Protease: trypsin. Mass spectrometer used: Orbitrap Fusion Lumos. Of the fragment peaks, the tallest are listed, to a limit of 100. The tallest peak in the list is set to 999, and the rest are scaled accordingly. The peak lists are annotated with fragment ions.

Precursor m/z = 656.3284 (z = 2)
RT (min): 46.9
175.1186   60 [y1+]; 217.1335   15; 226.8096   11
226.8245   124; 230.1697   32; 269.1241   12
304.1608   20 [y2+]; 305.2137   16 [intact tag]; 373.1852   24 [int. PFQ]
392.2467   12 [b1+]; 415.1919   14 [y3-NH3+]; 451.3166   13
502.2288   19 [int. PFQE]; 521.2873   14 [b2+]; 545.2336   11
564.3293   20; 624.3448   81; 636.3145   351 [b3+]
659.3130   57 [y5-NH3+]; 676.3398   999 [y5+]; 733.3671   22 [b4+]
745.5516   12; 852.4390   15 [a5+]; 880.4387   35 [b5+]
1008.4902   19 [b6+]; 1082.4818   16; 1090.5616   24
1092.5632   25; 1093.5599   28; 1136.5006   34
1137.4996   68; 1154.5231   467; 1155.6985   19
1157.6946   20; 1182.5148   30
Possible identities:
  (+304.21)-SQ(+0.98)DPFQER (confidence 99%)
Modifications: a TMTpro tag on the N-terminus and deamidation on Q2
Calculated monoisotopic mass: 1310.6427 Da
Precursor error: -0.4 ppm
Intensity explained: 61%
Cleavages seen: 7 of 7
Order taken from the database: none